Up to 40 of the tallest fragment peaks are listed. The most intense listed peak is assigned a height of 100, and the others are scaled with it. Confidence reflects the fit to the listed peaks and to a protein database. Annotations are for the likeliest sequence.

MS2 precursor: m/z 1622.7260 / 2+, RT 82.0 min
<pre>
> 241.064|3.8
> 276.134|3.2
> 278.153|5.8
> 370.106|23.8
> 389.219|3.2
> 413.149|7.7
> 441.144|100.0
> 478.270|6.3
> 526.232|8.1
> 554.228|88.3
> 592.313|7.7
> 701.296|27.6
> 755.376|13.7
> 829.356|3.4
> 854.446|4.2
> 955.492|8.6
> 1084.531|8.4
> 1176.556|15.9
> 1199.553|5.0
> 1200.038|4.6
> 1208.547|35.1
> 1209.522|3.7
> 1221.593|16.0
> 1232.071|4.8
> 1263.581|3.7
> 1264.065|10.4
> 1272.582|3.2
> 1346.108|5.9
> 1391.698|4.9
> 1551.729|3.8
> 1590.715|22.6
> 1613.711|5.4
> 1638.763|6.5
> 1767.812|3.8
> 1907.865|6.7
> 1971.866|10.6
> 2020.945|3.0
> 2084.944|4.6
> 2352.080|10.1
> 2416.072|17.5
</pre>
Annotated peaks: 278.153 -> y2+ | 478.270 -> y4+ | 592.313 -> y5+ | 755.376 -> y6+ | 854.446 -> y7+ | 955.492 -> y8+ | 1084.531 -> y9+ | 1221.593 -> y10+ | 1391.698 -> y12+ | 1551.729 -> y13+ | 1638.763 -> y14+ | 1767.812 -> y15+ | 1971.866 -> y17+ | 2084.944 -> y18+ | 1208.547 -> y21++ | 1272.582 -> y22++ | 1346.108 -> y23++ | 241.064 -> b2+ | 370.106 -> b3+ | 441.144 -> b4+ | 554.228 -> b5+ | 701.296 -> b6+ | 829.356 -> b7+ | 1907.865 -> y17-CH4SO+ | 2020.945 -> y18-CH4SO+ | 1176.556 -> y21-CH4SO++ | 1199.553 -> y21-H2O++ | 1200.038 -> y21-NH3++ | 1263.581 -> y22-H2O++ | 1264.065 -> y22-NH3++ | 413.149 -> a4+ | 526.232 -> a5+ | 1613.711 -> prec-H2O++ | 276.134 -> int FQ | 389.219 -> int LFQ
Possible identities:
  C[Pyro-carbamidomethyl]PEALFQPSFLGM[Oxidation]ESC[Carbamidomethyl]GIHETVYNSIMK 0.75
Neutral mass: 3243.437 Da

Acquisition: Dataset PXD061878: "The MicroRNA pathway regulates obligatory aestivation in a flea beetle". Origin (species): Psylliodes chrysocephalus. Recorded for this sample: material: whole body, adult females (pool of 4). Digestion was done with trypsin. Fragment spectra were generated by HCD and measured on Q Exactive.